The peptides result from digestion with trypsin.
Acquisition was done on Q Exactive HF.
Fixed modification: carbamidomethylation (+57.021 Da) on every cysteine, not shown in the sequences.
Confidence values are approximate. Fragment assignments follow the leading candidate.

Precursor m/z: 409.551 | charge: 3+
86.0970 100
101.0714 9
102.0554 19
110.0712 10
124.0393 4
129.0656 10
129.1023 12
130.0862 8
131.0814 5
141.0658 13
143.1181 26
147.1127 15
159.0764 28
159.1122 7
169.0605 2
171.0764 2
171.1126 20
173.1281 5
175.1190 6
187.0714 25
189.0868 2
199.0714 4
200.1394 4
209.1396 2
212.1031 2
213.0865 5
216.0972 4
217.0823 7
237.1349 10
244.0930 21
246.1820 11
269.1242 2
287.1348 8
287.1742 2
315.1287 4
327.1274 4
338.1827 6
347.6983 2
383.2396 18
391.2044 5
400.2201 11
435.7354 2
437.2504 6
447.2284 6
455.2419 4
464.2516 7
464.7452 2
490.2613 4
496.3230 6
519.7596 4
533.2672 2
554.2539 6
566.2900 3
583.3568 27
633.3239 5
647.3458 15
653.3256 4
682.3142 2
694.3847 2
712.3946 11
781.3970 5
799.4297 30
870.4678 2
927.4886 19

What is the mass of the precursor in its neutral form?
1225.631 Da. Working: subtract the proton mass 1.00728 from the m/z, then multiply by 3.

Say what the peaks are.
86.0970 -> imm L/I, 101.0714 -> int(GA-CO), 102.0554 -> imm E, 110.0712 -> imm H, 129.0656 -> int(GA), 129.1023 -> y1-H2O, 130.0862 -> y1-NH3, 131.0814 -> int(AS-CO), 141.0658 -> int(AS-H2O), 143.1181 -> a2, 147.1127 -> y1, 159.0764 -> int(AS), 169.0605 -> int(GE-H2O), 171.1126 -> b2, 187.0714 -> int(GE), 189.0868 -> int(SE-CO), 199.0714 -> int(SE-H2O), 209.1396 -> int(HV-CO), 216.0972 -> int(GAS), 217.0823 -> int(SE), 237.1349 -> int(HV), 244.0930 -> int(GEG), 246.1820 -> y2, 315.1287 -> int(GEGA), 338.1827 -> int(SLH), 347.6983 -> y6-H2O^2, 383.2396 -> y3, 400.2201 -> y7^2, 435.7354 -> y8^2, 437.2504 -> int(SLHV), 455.2419 -> y9-H2O^2, 464.2516 -> y9^2, 496.3230 -> y4, 519.7596 -> y10-H2O^2, 583.3568 -> y5, 694.3847 -> y6-H2O, 712.3946 -> y6, 799.4297 -> y7, 870.4678 -> y8, 927.4886 -> y9

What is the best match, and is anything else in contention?
LGEGASESLHVK - 0.99